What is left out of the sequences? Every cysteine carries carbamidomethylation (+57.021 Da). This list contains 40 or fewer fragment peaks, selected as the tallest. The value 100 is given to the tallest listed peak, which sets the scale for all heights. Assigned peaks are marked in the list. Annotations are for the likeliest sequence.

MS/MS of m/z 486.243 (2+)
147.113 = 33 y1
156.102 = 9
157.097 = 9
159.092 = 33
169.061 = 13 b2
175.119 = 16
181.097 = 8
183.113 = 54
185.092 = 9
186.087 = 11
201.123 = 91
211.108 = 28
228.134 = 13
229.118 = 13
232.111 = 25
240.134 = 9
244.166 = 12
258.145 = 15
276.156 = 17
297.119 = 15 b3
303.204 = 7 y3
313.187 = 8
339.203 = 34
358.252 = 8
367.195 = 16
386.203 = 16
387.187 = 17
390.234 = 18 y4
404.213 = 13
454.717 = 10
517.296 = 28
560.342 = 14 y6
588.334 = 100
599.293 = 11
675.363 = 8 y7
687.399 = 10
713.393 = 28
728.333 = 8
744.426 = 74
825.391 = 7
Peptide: [Gln->pyro-Glu]-QGQDGLSGVK
Reliability: 90%
Runners-up: none close
Chemical formula: C40H66N12O16; Calculated mass: 970.4720 Da; Matched intensity: 12%; Bond coverage: 6 of 9; Order not shown by the fragments: Q1-G2, G5-L6, G8-V9

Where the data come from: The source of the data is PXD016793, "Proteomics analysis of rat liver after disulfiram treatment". The biological source of the sample is Rattus norvegicus. Recorded for this sample: strain: Sprague-Dawley; material: liver; treatment: none (standard diet alone); dose: 0 mg/kg body weight; medium: standard diet; time: 12 weeks. Protease for the digest: trypsin. The spectra come from Q Exactive, and fragmentation was by HCD.